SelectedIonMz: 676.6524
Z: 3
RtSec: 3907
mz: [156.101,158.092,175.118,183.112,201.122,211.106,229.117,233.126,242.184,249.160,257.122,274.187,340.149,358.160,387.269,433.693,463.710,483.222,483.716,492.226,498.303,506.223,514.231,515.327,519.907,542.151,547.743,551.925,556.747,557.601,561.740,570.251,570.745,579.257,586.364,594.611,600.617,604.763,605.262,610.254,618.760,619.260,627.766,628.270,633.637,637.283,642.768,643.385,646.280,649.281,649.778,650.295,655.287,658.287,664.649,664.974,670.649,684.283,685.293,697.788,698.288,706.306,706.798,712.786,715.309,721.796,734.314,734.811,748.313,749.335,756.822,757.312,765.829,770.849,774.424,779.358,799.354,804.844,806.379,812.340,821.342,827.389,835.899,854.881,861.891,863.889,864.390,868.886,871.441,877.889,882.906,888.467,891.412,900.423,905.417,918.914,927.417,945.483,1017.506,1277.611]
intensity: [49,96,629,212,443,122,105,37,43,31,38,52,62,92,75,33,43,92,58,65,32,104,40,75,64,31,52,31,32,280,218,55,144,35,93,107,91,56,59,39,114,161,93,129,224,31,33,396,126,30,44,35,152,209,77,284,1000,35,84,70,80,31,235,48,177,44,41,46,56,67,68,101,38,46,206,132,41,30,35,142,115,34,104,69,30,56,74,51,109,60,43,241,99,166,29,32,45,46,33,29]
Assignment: unassigned
Precursor neutral mass: 2026.935 Da

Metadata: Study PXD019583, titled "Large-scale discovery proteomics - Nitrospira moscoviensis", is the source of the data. Material from Nitrospira moscoviensis was analysed. Peptides were produced with trypsin as the protease. Acquisition was done on Q Exactive.